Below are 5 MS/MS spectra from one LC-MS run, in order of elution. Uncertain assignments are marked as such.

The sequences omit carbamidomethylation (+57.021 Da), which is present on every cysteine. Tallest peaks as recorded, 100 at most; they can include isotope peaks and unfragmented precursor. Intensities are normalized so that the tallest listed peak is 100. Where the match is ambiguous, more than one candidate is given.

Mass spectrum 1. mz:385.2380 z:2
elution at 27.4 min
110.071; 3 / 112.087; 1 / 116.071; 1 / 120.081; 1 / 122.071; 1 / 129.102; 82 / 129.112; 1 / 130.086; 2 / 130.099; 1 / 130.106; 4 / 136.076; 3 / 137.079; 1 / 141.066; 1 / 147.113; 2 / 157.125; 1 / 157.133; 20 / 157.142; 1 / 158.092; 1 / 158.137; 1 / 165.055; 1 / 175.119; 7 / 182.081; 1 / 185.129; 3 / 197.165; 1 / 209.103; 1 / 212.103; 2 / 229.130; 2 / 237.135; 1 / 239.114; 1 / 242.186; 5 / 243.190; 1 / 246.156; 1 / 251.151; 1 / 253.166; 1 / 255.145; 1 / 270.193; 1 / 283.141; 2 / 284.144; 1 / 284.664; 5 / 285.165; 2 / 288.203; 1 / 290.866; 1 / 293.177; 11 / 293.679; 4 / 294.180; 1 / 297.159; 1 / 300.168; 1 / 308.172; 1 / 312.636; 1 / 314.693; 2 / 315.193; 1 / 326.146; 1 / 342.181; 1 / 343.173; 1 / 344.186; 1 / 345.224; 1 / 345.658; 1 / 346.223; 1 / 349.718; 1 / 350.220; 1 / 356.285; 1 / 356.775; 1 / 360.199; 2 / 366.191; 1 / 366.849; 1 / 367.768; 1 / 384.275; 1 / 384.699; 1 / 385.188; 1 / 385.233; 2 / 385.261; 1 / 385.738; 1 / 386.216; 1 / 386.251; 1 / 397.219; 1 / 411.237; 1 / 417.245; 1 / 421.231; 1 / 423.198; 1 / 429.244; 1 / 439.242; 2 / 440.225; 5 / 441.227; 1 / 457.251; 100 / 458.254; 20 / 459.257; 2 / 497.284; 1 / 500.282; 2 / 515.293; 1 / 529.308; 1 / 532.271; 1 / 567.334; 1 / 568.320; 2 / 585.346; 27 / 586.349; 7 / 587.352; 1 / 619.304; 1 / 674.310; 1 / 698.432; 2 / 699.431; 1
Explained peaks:
ion	m/z
y1	175.119
y2	246.156
y3	360.199
y4	457.251
y4^2	229.130
y5	585.346
y5^2	293.177
y6	698.432
y6^2	349.718
b2	185.129
y1-NH3	158.092
y3-NH3	343.173
y4-H2O	439.242
y4-NH3	440.225
y5-NH3	568.320
y5-NH3^2	284.664
a2	157.133
internal-PN	212.103
internal-LK	242.186
internal-PNA	283.141
internal-KPNA	411.237
Imm-R-NH3	112.087
Imm-R	129.112
a2+i	158.137
internal-LK+i	243.190
internal-PNA+i	284.144
y5-NH3^2+i	285.165
y5^2+i	293.679
y5^2+2i	294.180
y4-NH3+i	441.227
y4+i	458.254
y4+2i	459.257
y5+i	586.349
y5+2i	587.352
y6+i	699.431
Proposed peptides:
  ALKPNAR (prob. 98%)
Explained intensity: 64%

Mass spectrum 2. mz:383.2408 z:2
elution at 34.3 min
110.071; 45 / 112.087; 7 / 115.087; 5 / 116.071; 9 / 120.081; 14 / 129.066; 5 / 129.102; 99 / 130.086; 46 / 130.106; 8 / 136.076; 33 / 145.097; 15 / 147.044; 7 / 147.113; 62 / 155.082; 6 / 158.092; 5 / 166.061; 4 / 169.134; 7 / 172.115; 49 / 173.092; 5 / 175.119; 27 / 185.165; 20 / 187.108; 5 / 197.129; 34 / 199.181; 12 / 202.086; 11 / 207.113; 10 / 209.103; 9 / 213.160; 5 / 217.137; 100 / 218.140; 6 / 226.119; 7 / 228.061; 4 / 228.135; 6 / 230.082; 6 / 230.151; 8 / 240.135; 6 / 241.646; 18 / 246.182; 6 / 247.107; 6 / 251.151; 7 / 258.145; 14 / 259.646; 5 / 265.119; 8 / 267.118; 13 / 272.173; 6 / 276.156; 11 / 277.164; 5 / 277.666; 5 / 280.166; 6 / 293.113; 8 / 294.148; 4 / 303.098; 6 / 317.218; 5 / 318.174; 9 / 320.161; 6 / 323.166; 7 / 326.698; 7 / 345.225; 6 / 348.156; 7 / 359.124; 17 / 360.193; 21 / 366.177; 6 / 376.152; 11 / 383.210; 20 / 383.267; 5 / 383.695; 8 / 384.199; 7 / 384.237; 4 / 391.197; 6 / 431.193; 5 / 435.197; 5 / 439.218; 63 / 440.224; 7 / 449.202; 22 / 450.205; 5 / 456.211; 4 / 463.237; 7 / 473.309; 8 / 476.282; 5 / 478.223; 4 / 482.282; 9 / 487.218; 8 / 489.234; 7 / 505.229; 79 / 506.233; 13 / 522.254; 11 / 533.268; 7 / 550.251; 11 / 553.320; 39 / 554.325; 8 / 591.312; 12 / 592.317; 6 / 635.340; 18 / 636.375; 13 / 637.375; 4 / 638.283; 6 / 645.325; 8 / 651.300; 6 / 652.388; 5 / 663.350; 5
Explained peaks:
ion	m/z
y1	175.119
y3	345.225
y4	482.282
y4^2	241.646
y5	553.320
y5^2	277.164
y6	652.388
y6^2	326.698
b2	213.160
y1-NH3	158.092
a2	185.165
Imm-H	110.071
Imm-R-NH3	112.087
y5+i	554.325
Proposed peptides:
  LVAHGIR (prob. 65%)

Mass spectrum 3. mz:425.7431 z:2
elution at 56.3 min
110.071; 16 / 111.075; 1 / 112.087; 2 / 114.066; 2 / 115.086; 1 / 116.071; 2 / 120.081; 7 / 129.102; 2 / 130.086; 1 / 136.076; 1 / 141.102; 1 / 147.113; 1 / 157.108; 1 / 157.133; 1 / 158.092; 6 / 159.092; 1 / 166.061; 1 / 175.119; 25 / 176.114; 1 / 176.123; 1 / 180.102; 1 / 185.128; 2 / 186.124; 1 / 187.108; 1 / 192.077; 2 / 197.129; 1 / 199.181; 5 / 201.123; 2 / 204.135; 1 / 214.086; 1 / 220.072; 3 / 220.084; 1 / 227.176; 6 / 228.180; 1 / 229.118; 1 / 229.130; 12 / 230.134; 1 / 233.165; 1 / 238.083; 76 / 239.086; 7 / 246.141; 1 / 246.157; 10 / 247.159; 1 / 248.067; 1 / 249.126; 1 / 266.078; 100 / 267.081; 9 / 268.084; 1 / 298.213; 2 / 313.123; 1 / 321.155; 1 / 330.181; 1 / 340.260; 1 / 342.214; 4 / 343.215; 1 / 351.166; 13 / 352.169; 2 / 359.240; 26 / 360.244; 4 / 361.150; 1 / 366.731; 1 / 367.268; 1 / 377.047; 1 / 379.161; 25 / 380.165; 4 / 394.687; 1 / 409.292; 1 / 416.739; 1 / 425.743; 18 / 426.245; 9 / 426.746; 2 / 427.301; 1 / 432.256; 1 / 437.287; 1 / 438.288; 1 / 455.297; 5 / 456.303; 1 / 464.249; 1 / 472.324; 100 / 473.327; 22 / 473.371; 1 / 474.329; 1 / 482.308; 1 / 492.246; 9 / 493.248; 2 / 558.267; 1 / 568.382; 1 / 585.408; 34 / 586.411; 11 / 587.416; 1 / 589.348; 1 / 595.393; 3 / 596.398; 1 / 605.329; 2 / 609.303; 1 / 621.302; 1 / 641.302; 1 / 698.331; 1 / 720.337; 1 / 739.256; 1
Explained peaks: nothing assigned
Proposed peptides: no peptide assigned

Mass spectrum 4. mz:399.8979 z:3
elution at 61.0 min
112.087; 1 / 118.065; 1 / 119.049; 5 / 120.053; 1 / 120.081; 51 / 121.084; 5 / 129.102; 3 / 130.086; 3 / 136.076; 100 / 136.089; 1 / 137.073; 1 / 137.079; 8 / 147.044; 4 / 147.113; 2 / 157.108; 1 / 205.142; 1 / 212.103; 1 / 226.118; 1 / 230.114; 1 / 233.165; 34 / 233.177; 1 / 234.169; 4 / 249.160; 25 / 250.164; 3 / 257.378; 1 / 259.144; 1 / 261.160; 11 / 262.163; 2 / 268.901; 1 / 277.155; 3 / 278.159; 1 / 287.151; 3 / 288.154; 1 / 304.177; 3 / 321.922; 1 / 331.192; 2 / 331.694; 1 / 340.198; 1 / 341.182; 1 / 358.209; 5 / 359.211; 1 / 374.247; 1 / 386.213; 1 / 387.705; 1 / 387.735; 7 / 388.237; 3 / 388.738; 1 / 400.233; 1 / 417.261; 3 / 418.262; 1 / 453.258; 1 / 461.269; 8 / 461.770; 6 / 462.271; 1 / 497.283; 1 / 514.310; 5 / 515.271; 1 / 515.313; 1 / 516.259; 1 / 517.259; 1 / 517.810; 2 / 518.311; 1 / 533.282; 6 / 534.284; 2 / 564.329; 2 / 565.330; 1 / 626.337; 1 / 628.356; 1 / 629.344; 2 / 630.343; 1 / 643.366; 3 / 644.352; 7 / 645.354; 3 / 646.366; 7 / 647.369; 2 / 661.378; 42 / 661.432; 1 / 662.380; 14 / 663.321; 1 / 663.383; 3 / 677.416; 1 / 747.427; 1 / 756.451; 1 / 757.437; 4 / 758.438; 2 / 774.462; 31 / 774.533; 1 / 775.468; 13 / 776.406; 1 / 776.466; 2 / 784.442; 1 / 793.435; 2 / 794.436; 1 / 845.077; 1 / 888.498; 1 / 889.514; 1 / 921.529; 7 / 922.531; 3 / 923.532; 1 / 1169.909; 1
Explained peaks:
ion	m/z
y1	147.113
y5	646.366
y6	774.462
y6^2	387.735
y7	921.529
y7^2	461.269
b2	277.155
y1-H2O	129.102
y1-NH3	130.086
y5-NH3	629.344
y6-NH3	757.437
b2-H2O	259.144
a2	249.160
Imm-R-NH3	112.087
Imm-F	120.081
Imm-Y	136.076
Imm-F+i	121.084
Imm-Y+i	137.079
a2+i	250.164
b2+i	278.159
y6^2+i	388.237
y6^2+2i	388.738
y7^2+i	461.770
y7^2+2i	462.271
y5-NH3+i	630.343
y5+i	647.369
y6-NH3+i	758.438
y6+i	775.468
y6+2i	776.466
y7+i	922.531
y7+2i	923.532
Proposed peptides:
  LYFKRVPM(ox)K (prob. 65%)

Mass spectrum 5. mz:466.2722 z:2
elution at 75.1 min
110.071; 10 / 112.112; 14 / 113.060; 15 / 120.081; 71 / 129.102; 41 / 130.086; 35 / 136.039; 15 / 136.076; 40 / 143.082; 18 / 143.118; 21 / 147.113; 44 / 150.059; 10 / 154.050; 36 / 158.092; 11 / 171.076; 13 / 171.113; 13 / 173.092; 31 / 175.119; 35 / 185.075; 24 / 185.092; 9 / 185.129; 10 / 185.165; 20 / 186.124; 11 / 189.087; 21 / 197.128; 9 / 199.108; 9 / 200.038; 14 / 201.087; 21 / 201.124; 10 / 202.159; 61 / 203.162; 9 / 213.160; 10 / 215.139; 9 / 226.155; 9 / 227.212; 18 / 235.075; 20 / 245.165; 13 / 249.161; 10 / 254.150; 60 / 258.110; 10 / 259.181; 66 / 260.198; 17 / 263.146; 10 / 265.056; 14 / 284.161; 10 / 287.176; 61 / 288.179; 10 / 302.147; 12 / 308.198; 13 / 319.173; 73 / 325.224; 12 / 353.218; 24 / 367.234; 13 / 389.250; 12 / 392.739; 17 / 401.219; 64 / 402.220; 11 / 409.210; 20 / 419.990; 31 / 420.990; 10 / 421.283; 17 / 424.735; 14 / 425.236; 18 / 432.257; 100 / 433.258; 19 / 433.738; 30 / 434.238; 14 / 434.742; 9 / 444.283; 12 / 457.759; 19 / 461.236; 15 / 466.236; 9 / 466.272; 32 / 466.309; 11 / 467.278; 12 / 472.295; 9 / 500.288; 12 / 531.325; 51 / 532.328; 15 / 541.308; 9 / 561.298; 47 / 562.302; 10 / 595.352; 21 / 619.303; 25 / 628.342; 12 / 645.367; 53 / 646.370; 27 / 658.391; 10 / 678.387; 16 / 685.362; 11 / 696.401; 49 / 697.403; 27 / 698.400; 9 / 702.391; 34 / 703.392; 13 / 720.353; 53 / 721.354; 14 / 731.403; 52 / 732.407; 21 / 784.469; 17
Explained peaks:
ion	m/z
y1	175.119
y3	319.173
y4	432.257
y5	531.325
b2	215.139
b3	401.219
b4	500.288
y1-NH3	158.092
y3-NH3	302.147
b2-H2O	197.128
a4	472.295
precursor-NH3^2	457.759
precursor^2	466.272
b3+i	402.220
y4+i	433.258
y5+i	532.328
Proposed peptides:
  TLWVISGR (prob. 30%)
  TLWVLSGR (prob. 30%)

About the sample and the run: The protease used was trypsin. Instrument and fragmentation method: Orbitrap Exploris 480, HCD.